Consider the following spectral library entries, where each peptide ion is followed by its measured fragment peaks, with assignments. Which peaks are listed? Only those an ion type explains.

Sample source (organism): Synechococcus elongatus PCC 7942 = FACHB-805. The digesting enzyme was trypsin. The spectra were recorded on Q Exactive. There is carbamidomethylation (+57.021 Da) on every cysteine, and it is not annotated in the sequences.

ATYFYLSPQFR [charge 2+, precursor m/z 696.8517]
101.071	8	immonium Q
112.087	2	immonium R-NH3
120.081	31	immonium F
136.076	100	immonium Y
145.097	5	a(2)
155.081	6	b(2)-H2O
157.097	2	int(SP-CO)
158.092	5	y(1)-NH3
167.082	2	int(SP-H2O)
173.092	5	b(2)
173.128	2	int(LS-CO)
175.119	21	y(1)
183.113	2	int(LS-H2O)
185.092	2	int(SP)
201.123	10	int(LS)
226.118	9	int(PQ)
237.123	5	int(TY-CO)
249.160	3	int(YL-CO)
265.118	3	int(TY)
277.154	2	int(YL)
283.144	22	int(YF-CO)
305.161	3	y(2)-NH3
311.138	11	int(YF)
318.145	22	b(3)-H2O
322.188	2	y(2)
336.155	5	b(3)
373.186	2	int(PQF)
465.212	2	b(4)-H2O
474.201	2	int(YFY)
530.272	8	y(4)-NH3
547.298	16	y(4)
617.301	3	y(5)-NH3
634.330	23	y(5)
747.412	27	y(6)
910.477	28	y(7)
1057.546	16	y(8)
1220.614	4	y(9)
Probability: 99%

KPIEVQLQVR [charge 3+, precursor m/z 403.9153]
101.071	70	immonium Q
102.055	14	immonium E
112.087	8	immonium R-NH3
157.108	4	y(1)-H2O
158.092	36	y(1)-NH3
175.119	80	y(1)
183.149	30	int(PI-CO)
200.139	14	int(VQ-CO)
209.129	7	b(2)-NH3
211.144	19	int(PI)
214.155	4	int(QL-CO)
215.139	6	int(IE-CO)
225.123	7	int(IE-H2O)
226.155	20	b(2)
228.135	11	int(VQ)
242.150	19	int(QL)
243.134	7	int(IE)
257.160	18	y(2)-NH3
274.187	48	y(2)
321.228	29	b(3)-H2O
322.212	6	b(3)-NH3
339.239	31	b(3)
340.187	36	int(PIE)
384.235	10	y(3)-H2O
385.219	34	y(3)-NH3
402.246	92	y(3)
439.255	10	int(PIEV)
450.271	40	b(4)-H2O
468.282	57	b(4)
498.302	6	y(4)-NH3
515.330	100	y(4)
539.356	10	a(5)
549.340	13	b(5)-H2O
567.350	40	b(5)
626.362	50	y(5)-NH3
643.388	17	y(5)
678.382	5	b(6)-NH3
695.409	12	b(6)
Probability: 99%

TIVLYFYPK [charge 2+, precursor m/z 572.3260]
120.081	4	immonium F
129.102	5	y(1)-H2O
130.086	3	y(1)-NH3
136.076	12	immonium Y
147.113	7	y(1)
185.165	8	int(IV-CO)
187.144	100	a(2)
213.160	10	int(IV)
215.139	27	b(2)
226.155	6	y(2)-H2O
244.165	32	y(2)
249.160	3	int(LY-CO)
277.154	8	int(LY)
283.144	7	int(YF-CO)
311.139	7	int(YF)
314.207	3	b(3)
376.223	10	int(VLY)
407.229	9	y(3)
424.222	6	int(LYF)
474.201	1	int(YFY)
523.292	3	int(VLYF)
554.297	3	y(4)
717.360	5	y(5)
830.442	4	y(6)
929.513	5	y(7)
Probability: 99%